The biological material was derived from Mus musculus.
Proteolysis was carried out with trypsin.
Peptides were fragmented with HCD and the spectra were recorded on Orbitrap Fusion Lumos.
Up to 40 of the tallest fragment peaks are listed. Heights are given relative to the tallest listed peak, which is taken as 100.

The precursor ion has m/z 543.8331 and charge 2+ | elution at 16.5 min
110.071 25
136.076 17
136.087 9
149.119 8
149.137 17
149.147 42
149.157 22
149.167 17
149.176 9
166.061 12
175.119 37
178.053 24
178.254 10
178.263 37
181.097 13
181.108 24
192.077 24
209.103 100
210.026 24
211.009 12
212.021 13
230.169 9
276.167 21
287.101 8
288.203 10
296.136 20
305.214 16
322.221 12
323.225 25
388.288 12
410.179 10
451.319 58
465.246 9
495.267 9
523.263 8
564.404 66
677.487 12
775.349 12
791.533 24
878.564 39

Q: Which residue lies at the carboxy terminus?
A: That is lysine (K).

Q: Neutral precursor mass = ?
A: Using (m/z − 1.00728) × 2, the mass is 1085.652 Da.

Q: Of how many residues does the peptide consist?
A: Number of residues: 7.

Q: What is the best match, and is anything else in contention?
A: AHSNILK[TMTpro]
Confidence in the match: almost certain

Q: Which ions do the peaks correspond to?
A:
* 451.319 = y1+
* 564.404 = y2+
* 677.487 = y3+
* 791.533 = y4+
* 878.564 = y5+
* 209.103 = b2+
* 296.136 = b3+
* 410.179 = b4+
* 523.263 = b5+
* 181.108 = a2+
* 495.267 = a5+
* 110.071 = imm(H)
* 305.214 = cleaved tag

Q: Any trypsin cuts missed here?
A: No missed sites.

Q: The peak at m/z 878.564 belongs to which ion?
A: The ion observed at m/z 878.564 is y5+. It represents the last 5 residues (SNILK), charge 1+.

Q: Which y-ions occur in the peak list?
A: y1, y2, y3, y4 and y5.